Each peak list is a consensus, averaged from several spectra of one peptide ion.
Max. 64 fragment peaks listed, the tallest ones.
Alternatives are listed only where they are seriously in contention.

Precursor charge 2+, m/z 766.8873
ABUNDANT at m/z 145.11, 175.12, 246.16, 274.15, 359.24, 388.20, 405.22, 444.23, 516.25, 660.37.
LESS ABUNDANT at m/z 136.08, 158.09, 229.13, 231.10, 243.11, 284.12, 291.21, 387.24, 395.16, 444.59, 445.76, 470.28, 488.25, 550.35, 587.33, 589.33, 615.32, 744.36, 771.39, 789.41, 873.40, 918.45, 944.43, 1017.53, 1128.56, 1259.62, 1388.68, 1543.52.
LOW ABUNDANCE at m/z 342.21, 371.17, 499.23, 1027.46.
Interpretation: (+144.10)-ENQVEEATELAR
Estimated confidence: 99%
PTMs: an iTRAQ 4-plex tag on the N-terminus; Calculated mass: 1531.7600 Da; Intensity explained: 78%; Source protein: Pentatricopeptide repeat-containing protein At3g53700, chloroplastic (MEE40, Q9LFF1); Protein positions: 378-389
Assigned peaks: 145.11 -> intact tag, 158.09 -> y1-NH3, 175.12 -> y1, 229.13 -> y2-NH3, 231.10 -> int TE, 243.11 -> int NQ, 246.16 -> y2, 274.15 -> b1, 342.21 -> y3-NH3, 359.24 -> y3, 371.17 -> b2-NH3, 388.20 -> b2, 470.28 -> y4-H2O, 488.25 -> a3, 499.23 -> b3-NH3, 516.25 -> b3, 587.33 -> a4, 589.33 -> y5, 615.32 -> b4, 660.37 -> y6, 744.36 -> b5, 771.39 -> y7-H2O, 789.41 -> y7, 873.40 -> b6, 918.45 -> y8, 1017.53 -> y9, 1128.56 -> y10-NH3, 1259.62 -> y11

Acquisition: Source organism: Arabidopsis thaliana. Spectra were acquired by HCD fragmentation.